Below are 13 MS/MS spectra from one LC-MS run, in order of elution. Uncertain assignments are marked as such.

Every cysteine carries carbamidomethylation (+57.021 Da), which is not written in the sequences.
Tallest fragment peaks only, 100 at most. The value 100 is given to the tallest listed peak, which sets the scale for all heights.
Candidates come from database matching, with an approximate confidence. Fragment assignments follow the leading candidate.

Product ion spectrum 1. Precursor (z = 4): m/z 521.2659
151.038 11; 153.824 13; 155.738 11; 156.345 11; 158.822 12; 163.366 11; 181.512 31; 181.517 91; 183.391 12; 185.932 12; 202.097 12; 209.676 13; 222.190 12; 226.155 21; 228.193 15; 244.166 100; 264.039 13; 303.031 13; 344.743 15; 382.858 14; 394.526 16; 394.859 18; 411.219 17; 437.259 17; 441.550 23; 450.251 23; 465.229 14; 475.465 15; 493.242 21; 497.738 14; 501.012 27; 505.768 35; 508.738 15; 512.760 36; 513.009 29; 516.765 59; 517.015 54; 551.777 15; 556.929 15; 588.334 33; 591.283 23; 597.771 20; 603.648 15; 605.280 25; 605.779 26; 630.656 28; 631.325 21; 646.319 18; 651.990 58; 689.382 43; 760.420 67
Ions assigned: 244.166 (y2 +PK); 588.334 (y6); 689.382 (y7 +T); 760.420 (y8 +A); 437.259 (y9++ +L); 651.990 (y19+++); 226.155 (b2 +KP); 605.280 (b11++); 441.550 (b12+++ +L); 465.229 (b13+++ +A); 516.765 (p-H2O++++); 517.015 (p-NH3++++); 605.779 (b11++ M+1)
Peptide: KPAAAM(ox)HTM(ox)THLATSGSLPK, high, 90%
Calculated mass: 2081.0398 Da
Precursor mass error: -2.5 ppm
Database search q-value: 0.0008
Taxon: Chlamydomonas reinhardtii

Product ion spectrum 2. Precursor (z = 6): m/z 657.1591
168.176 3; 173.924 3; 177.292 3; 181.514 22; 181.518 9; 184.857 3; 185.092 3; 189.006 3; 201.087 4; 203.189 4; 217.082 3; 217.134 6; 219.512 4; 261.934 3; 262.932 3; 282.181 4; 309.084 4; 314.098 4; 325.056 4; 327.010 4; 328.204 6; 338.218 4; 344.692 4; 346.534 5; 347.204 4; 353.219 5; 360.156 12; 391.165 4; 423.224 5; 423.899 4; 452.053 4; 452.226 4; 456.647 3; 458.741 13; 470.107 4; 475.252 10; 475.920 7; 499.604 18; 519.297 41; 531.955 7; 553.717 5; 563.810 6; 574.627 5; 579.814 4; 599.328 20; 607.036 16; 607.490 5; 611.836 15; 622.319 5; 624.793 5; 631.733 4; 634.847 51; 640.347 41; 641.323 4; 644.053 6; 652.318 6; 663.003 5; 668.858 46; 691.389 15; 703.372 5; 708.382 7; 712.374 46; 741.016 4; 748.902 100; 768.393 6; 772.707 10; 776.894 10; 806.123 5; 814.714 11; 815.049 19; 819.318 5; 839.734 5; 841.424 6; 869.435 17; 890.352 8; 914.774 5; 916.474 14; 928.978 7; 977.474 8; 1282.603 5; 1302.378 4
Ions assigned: 328.204 (y5++); 519.297 (y9++); 346.534 (y9+++); 611.836 (y12++ +GGA); 640.347 (y13++ +G); 668.858 (y14++ +G); 712.374 (y15++ +S); 475.252 (y15+++); 776.894 (y16++ +E); 869.435 (y19++ +GGA); 977.474 (y21++ +SE); 814.714 (y25+++); 708.382 (b6); 423.224 (b7++ +H); 916.474 (b8 +A); 458.741 (b8++); 563.810 (b10++ +PL); 599.328 (b11++ +A); 634.847 (b12++ +A); 691.389 (b13++ +L); 748.902 (b14++ +D); 499.604 (b14+++); 531.955 (b15+++ +P); 703.372 (y15-H2O++); 201.087 (internal AE); 217.082 (internal ES); 282.181 (internal APL); 353.219 (internal APLA); 360.156 (internal DPF); 815.049 (y25+++ M+1)
Peptide: RVDSLHHAPLAALDPFDESEGGAESGGGGAPGLDNRPLR, high, 90%
Calculated mass: 3936.9103 Da
Precursor mass error: +0.2 ppm
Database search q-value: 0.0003
Taxon: Chlamydomonas reinhardtii

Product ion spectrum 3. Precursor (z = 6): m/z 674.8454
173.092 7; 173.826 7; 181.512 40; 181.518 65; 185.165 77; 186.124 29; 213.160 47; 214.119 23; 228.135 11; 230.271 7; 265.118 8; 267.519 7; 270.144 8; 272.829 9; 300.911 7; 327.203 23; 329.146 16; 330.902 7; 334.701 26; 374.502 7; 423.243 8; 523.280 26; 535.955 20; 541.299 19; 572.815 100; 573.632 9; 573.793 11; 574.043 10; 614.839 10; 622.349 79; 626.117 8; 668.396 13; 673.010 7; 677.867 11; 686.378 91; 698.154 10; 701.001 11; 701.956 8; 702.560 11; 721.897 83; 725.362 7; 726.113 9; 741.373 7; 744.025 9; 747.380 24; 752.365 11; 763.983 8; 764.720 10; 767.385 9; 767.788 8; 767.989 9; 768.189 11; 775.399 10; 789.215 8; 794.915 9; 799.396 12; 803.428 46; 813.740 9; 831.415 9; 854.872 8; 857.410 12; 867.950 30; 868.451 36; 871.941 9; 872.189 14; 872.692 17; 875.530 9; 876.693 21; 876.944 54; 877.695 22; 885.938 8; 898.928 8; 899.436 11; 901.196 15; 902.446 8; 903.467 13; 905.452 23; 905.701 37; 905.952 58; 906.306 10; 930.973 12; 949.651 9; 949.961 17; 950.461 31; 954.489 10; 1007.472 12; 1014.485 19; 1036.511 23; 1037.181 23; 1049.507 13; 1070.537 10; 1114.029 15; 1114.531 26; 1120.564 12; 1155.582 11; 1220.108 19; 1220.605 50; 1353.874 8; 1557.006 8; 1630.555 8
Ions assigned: 668.396 (y5); 334.701 (y5++); 523.280 (y8++ +VYD); 572.815 (y9++ +V); 622.349 (y10++ +V); 686.378 (y11++ +Q); 721.897 (y12++ +A); 803.428 (y13++ +Y); 535.955 (y13+++); 867.950 (y14++ +E); 903.467 (y15++ +A); 213.160 (b2 +VI); 327.203 (b3 +N); 541.299 (b5 +VD); 1155.582 (b22++); 1220.108 (b23++ +E); 813.740 (b23+++); 677.867 (y11-NH3++); 794.915 (y13-NH3++); 185.165 (a2); 270.144 (internal PTA); 329.146 (internal NVD); 868.451 (y14++ M+1); 1220.605 (b23++ M+1)
Peptide: VINVDPTAKPGDNSTRTELETAEYAQVVVYDHVTRR, high, 90%
Calculated mass: 4043.0348 Da
Precursor mass error: -1.5 ppm
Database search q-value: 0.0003
Taxon: Chlamydomonas reinhardtii

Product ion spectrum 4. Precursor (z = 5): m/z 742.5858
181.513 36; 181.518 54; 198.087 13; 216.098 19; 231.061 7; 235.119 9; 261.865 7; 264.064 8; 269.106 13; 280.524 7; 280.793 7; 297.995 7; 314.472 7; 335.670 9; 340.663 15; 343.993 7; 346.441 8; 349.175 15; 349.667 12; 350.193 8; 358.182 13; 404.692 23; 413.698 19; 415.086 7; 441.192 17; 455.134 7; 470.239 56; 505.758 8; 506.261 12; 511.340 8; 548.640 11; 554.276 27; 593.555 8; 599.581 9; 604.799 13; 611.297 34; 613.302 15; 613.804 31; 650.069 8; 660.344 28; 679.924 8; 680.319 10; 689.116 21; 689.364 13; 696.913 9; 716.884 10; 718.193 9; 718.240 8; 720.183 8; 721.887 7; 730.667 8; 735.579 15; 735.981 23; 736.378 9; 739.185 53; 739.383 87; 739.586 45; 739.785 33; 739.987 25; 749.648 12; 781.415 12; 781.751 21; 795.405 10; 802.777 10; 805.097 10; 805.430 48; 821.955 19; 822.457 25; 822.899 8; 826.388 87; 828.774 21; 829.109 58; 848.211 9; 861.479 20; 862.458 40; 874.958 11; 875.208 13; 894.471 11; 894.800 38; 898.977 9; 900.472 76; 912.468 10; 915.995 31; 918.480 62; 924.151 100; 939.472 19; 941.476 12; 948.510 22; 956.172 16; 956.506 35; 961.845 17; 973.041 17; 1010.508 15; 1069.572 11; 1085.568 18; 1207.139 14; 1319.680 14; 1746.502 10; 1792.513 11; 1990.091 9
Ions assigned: 861.479 (y9); 948.510 (y10 +S); 1085.568 (y11 +H); 1319.680 (y13 +PH); 660.344 (y13++); 716.884 (y14++ +L); 821.955 (y16++ +PL); 915.995 (y18++ +ST); 1069.572 (y21++ +GHL); 781.415 (y23+++ +GF); 1207.139 (y24++ +A); 805.097 (y24+++); 828.774 (y25+++ +A); 862.458 (y26+++ +T); 900.472 (y27+++ +N); 924.151 (y28+++ +A); 961.845 (y29+++ +L); 269.106 (b2 +HM); 441.192 (b4 +TA); 554.276 (b5 +L); 611.297 (b6 +G); 349.667 (b7++ +S); 826.388 (b8 +Q); 413.698 (b8++); 939.472 (b9 +L); 470.239 (b9++); 1010.508 (b10 +A); 505.758 (b10++); 613.302 (b12++ +NT); 680.319 (b7-H2O); 340.663 (b7-H2O++); 404.692 (b8-H2O++); 739.185 (p-NH3^5); 198.087 (internal SQ-H2O); 216.098 (internal SQ); 235.119 (internal PH); 739.383 (p-NH3^5 M+1); 739.586 (p-NH3^5 M+2); 739.785 (p-NH3^5 M+3); 781.751 (y23+++ M+1); 822.457 (y16++ M+1); 829.109 (y25+++ M+1)
Peptide: HMTALGSQLANTAAGFGHLSTPLLPHHSSIGAALSSR, very high, 99%
Calculated mass: 3707.8954 Da
Precursor mass error: -0.8 ppm
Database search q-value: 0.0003
Taxon: Chlamydomonas reinhardtii

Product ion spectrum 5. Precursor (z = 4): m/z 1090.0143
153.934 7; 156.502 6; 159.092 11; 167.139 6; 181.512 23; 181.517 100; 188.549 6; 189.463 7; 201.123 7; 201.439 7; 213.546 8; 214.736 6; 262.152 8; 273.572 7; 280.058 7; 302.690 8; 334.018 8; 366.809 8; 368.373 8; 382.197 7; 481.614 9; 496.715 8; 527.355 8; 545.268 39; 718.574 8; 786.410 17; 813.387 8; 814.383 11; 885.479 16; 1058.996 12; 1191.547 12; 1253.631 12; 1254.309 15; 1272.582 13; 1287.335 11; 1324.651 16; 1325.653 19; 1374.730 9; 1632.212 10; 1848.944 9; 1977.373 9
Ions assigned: 262.152 (y2 +SR); 545.268 (y5 +PGE); 786.410 (y7 +LQ); 885.479 (y8 +V); 813.387 (b7); 1324.651 (b12); 159.092 (immonium W); 1325.653 (b12 M+1)
Peptide: LRNDDAQPISVDPHWDANAPSAGDWQVDCGALVLQPGESR, low, 60% or something else, low, 40%

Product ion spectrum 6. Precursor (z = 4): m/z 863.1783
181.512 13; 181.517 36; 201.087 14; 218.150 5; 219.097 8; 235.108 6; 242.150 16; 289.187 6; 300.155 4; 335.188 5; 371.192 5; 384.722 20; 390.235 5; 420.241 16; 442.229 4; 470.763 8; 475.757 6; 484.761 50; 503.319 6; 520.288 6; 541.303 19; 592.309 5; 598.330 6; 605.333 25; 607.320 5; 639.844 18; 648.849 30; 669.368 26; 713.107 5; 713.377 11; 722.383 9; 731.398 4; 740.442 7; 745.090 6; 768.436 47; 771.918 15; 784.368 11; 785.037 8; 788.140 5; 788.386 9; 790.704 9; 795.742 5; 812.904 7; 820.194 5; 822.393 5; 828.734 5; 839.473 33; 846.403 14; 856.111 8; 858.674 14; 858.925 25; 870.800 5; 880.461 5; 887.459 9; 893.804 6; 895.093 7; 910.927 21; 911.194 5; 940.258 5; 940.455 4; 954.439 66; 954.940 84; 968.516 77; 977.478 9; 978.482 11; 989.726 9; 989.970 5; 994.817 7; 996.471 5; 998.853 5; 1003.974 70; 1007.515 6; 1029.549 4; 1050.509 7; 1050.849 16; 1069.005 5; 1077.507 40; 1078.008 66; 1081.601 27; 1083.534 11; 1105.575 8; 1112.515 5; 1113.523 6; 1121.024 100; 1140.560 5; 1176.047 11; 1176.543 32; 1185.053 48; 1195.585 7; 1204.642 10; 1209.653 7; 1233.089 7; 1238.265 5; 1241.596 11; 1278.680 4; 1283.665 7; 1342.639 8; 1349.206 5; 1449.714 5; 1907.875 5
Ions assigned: 218.150 (y2 +AK); 289.187 (y3 +A); 390.235 (y4 +T); 503.319 (y5 +L); 977.478 (y9); 1105.575 (y10 +K); 1204.642 (y11 +V); 846.403 (y15++); 910.927 (y16++ +E); 1907.875 (y17 +S); 954.439 (y17++); 1003.974 (y18++ +V); 1077.507 (y19++ +F); 1121.024 (y20++ +S); 1185.053 (y21++ +Q); 1241.596 (y22++ +L); 598.330 (b5); 669.368 (b6 +A); 335.188 (b6++); 768.436 (b7 +V); 384.722 (b7++); 839.473 (b8 +A); 420.241 (b8++); 968.516 (b9 +E); 484.761 (b9++); 1081.601 (b10 +L); 541.303 (b10++); 1209.653 (b11 +Q); 605.333 (b11++); 648.849 (b12++ +S); 722.383 (b13++ +F); 771.918 (b14++ +V); 1112.515 (y20-NH3++); 1176.047 (y21-H2O++); 1176.543 (y21-NH3++); 1233.089 (y22-NH3++); 475.757 (b9-H2O++); 1278.680 (b12-H2O); 639.844 (b12-H2O++); 713.377 (b13-H2O++); 740.442 (a7); 858.674 (p-H2O++++); 858.925 (p-NH3++++); 201.087 (internal EA); 235.108 (internal SF); 242.150 (internal LQ); 300.155 (internal VAE); 371.192 (internal ELQ); 442.229 (internal AELQ); 954.940 (y17++ M+1); 978.482 (y9 M+1); 1078.008 (y19++ M+1)
Peptide: QRLEAAVAELQSFVSENEEDVKDTEELTAAK, very high, 98%
Calculated mass: 3448.6846 Da
Precursor mass error: -0.1 ppm
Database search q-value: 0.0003
Taxon: Chlamydomonas reinhardtii

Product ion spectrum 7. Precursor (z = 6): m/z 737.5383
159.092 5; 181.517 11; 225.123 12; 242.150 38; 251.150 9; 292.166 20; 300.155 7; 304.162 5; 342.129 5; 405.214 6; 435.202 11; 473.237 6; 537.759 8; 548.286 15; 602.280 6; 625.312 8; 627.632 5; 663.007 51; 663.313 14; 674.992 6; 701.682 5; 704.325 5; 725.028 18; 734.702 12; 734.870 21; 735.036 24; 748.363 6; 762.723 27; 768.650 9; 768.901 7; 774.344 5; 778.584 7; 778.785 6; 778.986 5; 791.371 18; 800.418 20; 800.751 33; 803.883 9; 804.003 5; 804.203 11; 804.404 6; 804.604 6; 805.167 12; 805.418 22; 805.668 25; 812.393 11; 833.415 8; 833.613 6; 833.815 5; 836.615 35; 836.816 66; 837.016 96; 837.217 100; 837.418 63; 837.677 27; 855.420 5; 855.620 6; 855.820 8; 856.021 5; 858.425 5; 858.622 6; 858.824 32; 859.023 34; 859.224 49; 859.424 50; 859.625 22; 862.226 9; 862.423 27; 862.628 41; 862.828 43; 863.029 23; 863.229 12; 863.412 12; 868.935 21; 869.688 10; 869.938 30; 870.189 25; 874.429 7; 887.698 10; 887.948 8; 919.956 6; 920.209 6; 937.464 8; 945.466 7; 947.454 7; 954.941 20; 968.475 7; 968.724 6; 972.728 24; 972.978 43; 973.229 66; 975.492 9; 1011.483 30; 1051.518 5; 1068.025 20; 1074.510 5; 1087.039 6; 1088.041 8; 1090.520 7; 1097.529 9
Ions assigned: 435.202 (y3 +CQK); 548.286 (y4 +L); 663.313 (y5 +D); 791.371 (y6 +Q); 975.492 (y8 +LA); 1090.520 (y9 +D); 748.363 (y13++); 812.393 (y14++ +Q); 868.935 (y15++ +I); 937.464 (y16++ +H); 625.312 (y16+++); 663.007 (y17+++ +I); 1051.518 (y18++ +D); 1087.039 (y19++ +A); 725.028 (y19+++); 762.723 (y20+++ +L); 800.418 (y21+++ +L); 242.150 (b2 +IQ); 405.214 (b3 +Y); 874.429 (b7); 945.466 (b8 +A); 473.237 (b8++); 1074.510 (b9 +E); 537.759 (b9++); 602.280 (b10++ +E); 954.941 (b15++); 1011.483 (b16++ +L); 1068.025 (b17++ +L); 774.344 (y6-NH3); 803.883 (y14-NH3++); 225.123 (b2-NH3); 734.702 (p-NH3^6); 300.155 (internal LAD); 342.129 (internal PDE); 159.092 (immonium W); 734.870 (p-NH3^6 M+1); 735.036 (p-NH3^6 M+2); 800.751 (y21+++ M+1)
Peptide: IQYKPDEAEEFERSWLLLADIHIQGGKYDLAQDLCQK, very high, 99%
Calculated mass: 4419.1845 Da
Precursor mass error: +0.4 ppm
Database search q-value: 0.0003

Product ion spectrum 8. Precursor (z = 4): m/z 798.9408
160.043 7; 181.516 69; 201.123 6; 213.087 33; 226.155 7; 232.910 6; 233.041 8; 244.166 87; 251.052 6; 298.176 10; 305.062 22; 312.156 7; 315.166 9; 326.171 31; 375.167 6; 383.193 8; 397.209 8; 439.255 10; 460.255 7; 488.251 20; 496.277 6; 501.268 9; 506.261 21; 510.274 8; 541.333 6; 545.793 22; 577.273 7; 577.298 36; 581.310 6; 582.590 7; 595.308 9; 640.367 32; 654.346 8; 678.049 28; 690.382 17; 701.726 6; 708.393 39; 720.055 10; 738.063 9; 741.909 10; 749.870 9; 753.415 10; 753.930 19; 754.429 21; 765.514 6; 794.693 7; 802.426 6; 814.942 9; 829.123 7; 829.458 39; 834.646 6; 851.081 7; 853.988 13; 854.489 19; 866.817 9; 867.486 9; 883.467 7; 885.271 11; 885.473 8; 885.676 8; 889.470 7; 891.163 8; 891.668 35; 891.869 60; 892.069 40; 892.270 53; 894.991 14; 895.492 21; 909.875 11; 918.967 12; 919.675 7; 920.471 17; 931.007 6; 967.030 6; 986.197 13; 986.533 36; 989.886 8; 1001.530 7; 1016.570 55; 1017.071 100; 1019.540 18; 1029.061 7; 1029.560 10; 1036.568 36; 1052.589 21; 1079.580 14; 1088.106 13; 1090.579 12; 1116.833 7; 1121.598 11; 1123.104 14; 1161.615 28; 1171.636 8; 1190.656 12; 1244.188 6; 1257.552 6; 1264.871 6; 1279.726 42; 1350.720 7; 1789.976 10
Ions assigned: 244.166 (y2 +PK); 1279.726 (y11); 640.367 (y11++); 753.930 (y14++ +GAV); 853.988 (y16++ +LS); 1016.570 (y19++ +PDL); 678.049 (y19+++); 701.726 (y20+++ +A); 829.123 (y24+++); 866.817 (y25+++ +L); 595.308 (b6); 708.393 (b7 +L); 920.471 (b9 +PD); 1019.540 (b10 +V); 1090.579 (b11 +A); 1161.615 (b12 +A); 226.155 (y2-H2O); 506.261 (b5-H2O); 577.298 (b6-H2O); 690.382 (b7-H2O); 1001.530 (b10-H2O); 298.176 (internal PSL); 312.156 (internal PDV); 315.166 (internal SGAV); 326.171 (internal LPD); 383.193 (internal PDVA); 397.209 (internal ALPD); 439.255 (internal PDLL); 754.429 (y14++ M+1); 854.489 (y16++ M+1); 1017.071 (y19++ M+1)
Peptide: EPPSLALPDVAAPDLLSGAVPPELKDKIDPK, high, 90%
Calculated mass: 3191.7329 Da
Precursor mass error: +0.4 ppm
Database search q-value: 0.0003
Taxon: Chlamydomonas reinhardtii

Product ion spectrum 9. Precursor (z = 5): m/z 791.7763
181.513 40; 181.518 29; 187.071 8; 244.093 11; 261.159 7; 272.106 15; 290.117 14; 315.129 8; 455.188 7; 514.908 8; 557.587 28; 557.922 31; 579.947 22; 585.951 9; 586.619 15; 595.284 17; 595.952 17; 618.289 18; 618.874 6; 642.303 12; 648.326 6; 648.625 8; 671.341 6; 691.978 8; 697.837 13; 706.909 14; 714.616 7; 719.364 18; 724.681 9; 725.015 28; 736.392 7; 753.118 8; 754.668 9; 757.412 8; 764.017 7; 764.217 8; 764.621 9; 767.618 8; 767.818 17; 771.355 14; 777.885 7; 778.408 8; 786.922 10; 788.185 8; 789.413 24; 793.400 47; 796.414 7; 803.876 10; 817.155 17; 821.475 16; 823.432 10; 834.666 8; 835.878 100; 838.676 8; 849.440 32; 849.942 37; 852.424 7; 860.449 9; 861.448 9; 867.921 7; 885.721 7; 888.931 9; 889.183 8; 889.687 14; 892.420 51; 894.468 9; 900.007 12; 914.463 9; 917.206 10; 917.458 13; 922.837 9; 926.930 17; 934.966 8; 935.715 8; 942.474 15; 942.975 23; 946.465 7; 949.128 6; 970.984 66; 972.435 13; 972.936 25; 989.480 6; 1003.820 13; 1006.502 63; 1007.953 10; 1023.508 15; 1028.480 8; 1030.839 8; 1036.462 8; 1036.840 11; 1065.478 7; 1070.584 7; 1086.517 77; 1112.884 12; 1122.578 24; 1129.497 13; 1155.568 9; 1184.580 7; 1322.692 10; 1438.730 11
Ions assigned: 823.432 (y7); 894.468 (y8 +A); 1023.508 (y9 +E); 1122.578 (y10 +V); 1322.692 (y12 +SI); 719.364 (y13++ +D); 849.440 (y15++ +LF); 942.474 (y17++ +GE); 970.984 (y18++ +G); 1006.502 (y19++ +A); 671.341 (y19+++); 1086.517 (y20++ +C); 724.681 (y20+++); 455.188 (b4); 697.837 (b12++); 771.355 (b13++ +M(ox)); 835.878 (b14++ +E); 557.587 (b14+++); 892.420 (b15++ +L); 595.284 (b15+++); 972.435 (b16++ +C); 648.625 (b16+++); 1007.953 (b17++ +A); 1036.462 (b18++ +G); 1129.497 (b20++ +GE); 187.071 (internal GE); 244.093 (internal GGE); 261.159 (internal LF); 315.129 (internal AGGE); 557.922 (b14+++ M+1); 849.942 (y15++ M+1); 942.975 (y17++ M+1); 972.936 (b16++ M+1)
Peptide: STHEDKEFVHIAM(ox)ELCAGGELFDSIVEAGNFTEKK, high, 90%
Calculated mass: 3953.8452 Da
Precursor mass error: -0.0 ppm
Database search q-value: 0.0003
Taxon: Chlamydomonas reinhardtii

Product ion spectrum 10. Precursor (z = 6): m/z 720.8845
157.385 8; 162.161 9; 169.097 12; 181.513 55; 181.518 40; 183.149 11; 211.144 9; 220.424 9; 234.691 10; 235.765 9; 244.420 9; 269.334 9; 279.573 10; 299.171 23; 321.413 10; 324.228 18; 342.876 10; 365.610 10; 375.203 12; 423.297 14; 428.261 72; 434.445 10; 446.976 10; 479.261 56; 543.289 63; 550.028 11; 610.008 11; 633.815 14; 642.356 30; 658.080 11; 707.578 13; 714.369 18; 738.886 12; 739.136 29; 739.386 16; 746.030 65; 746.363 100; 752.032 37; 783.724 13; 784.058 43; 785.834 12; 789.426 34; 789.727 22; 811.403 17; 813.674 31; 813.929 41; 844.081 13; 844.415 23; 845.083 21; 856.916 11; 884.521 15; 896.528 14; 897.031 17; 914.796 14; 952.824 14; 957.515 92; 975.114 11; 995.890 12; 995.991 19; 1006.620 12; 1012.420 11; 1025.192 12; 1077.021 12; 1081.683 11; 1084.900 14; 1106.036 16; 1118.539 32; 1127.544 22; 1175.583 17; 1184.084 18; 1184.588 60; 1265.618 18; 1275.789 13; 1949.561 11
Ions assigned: 428.261 (y4); 543.289 (y5 +D); 642.356 (y6 +V); 789.426 (y7 +F); 957.515 (y9 +PA); 479.261 (y9++); 375.203 (b3 +FQV); 1077.021 (b20++); 1127.544 (b21++ +T); 752.032 (b21+++); 1184.084 (b22++ +L); 789.727 (b22+++); 1265.618 (b23++ +Y); 844.081 (b23+++); 1118.539 (b21-H2O++); 1175.583 (b22-NH3++); 299.171 (internal LQG); 324.228 (internal PLL); 423.297 (internal PLLV); 844.415 (b23+++ M+1)
Peptide: FQVFVSHAHGDAAGHPFALYTLYPLLVLQGLPAFVDPVGR, high, 90%
Calculated mass: 4319.2684 Da
Precursor mass error: -1.2 ppm
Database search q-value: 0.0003
Taxon: Chlamydomonas reinhardtii

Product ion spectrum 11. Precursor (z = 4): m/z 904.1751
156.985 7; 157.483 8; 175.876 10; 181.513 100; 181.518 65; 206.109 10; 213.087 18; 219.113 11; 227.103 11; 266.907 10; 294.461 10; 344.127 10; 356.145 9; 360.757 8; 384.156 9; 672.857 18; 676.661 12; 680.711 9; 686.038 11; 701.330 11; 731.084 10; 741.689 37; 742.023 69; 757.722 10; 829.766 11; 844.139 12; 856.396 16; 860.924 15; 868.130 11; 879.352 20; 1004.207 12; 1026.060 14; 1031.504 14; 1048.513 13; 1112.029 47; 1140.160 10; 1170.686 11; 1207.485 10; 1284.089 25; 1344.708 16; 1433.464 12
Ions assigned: 1344.708 (y11); 672.857 (y11++); 860.924 (y14++ +NFD); 1112.029 (y18++); 741.689 (y18+++); 219.113 (b2 +AF); 701.330 (b6); 1048.513 (b9 +LSF); 344.127 (internal PDM); 356.145 (internal PEE); 384.156 (internal GYY); 742.023 (y18+++ M+1)
Peptide: AFVGYYLSFPDMPEEFNFDPDIMELKEEIK, low, 60% or something else, low, 40%

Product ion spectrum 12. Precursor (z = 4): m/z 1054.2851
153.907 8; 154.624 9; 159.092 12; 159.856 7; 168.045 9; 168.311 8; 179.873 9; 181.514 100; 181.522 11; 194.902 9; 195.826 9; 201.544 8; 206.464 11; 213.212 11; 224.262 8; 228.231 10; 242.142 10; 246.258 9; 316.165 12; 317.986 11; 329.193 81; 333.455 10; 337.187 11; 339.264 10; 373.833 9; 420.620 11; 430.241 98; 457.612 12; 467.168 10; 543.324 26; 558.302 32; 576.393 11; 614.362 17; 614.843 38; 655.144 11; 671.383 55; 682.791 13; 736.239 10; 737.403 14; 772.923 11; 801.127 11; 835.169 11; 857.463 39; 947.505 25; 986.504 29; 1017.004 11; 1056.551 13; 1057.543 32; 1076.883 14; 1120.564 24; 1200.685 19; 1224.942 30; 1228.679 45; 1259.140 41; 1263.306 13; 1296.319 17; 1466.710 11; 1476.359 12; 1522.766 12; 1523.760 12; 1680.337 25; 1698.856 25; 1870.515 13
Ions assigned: 329.193 (y3 +PGR); 430.241 (y4 +T); 543.324 (y5 +I); 614.362 (y6 +A); 671.383 (y7 +G); 857.463 (y8 +W); 986.504 (y9 +E); 1057.543 (y10 +A); 1698.856 (y16); 947.505 (b9); 558.302 (b11++ +PA); 1228.679 (b12 +I); 614.843 (b12++); 1056.551 (b20++); 1522.766 (b29++); 1076.883 (b31+++ +LA); 1200.685 (a12); 316.165 (internal PFA); 337.187 (internal PAPA); 159.092 (immonium W)
Peptide: GHRVDLTPAPAIPFAPADWVADAFPLCSALAEWGAITPGR, high, 90%
Calculated mass: 4213.1208 Da
Precursor mass error: -2.2 ppm
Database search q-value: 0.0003
Taxon: Chlamydomonas reinhardtii

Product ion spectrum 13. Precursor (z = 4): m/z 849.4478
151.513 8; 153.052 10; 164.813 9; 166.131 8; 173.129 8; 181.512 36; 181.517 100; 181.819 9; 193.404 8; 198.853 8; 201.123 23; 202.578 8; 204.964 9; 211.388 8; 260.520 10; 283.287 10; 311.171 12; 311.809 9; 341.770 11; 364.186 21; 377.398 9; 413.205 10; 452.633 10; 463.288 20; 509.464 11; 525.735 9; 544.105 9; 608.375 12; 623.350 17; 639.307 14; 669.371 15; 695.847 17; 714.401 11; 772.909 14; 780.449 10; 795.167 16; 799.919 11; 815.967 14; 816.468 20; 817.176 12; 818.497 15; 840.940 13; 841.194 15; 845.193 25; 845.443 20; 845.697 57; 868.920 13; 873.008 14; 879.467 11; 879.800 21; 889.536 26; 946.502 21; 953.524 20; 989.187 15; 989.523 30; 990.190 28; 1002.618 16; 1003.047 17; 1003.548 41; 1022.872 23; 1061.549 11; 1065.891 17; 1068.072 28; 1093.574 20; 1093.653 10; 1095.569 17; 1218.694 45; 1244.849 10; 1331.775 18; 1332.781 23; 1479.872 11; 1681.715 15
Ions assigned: 463.288 (y4); 818.497 (y7 +ELL); 889.536 (y8 +A); 1002.618 (y9 +I); 1218.694 (y11 +SE); 1331.775 (y12 +I); 780.449 (y14++ +EV); 815.967 (y15++ +A); 1003.047 (y18++ +TCL); 879.467 (y23+++); 989.187 (y26+++ +ESL); 1022.872 (y27+++ +T); 201.123 (b2 +LS); 695.847 (b12++); 311.171 (b3-H2O); 413.205 (b4-NH3); 173.129 (a2); 845.193 (p-NH3++++); 816.468 (y15++ M+1); 845.443 (p-NH3++++ M+1); 845.697 (p-NH3++++ M+2); 879.800 (y23+++ M+1); 989.523 (y26+++ M+1); 1332.781 (y12 M+1)
Peptide: LSQTESLKNM(ox)LETCLAEVISEIAELLSTKK, high, 90%
Calculated mass: 3393.7623 Da
Precursor mass error: -0.1 ppm
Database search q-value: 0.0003
Taxon: Chlamydomonas reinhardtii

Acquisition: The sample material stems from Chlamydomonas reinhardtii. Conditions of this sample: strain: CC-4422 (dhc1b-3, mt+); genotype: dhc1b-3 temperature-sensitive dynein-2 heavy chain mutant; material: cilia; treatment: 34 °C for 10 hours, in situ DSSO cross-linking; medium: Tris-acetate-phosphate (TAP); extract: DSSO cross-linked peptides, size exclusion chromatography fraction; fraction: SEC B2. The sample was digested using trypsin. Instrument = Orbitrap Eclipse.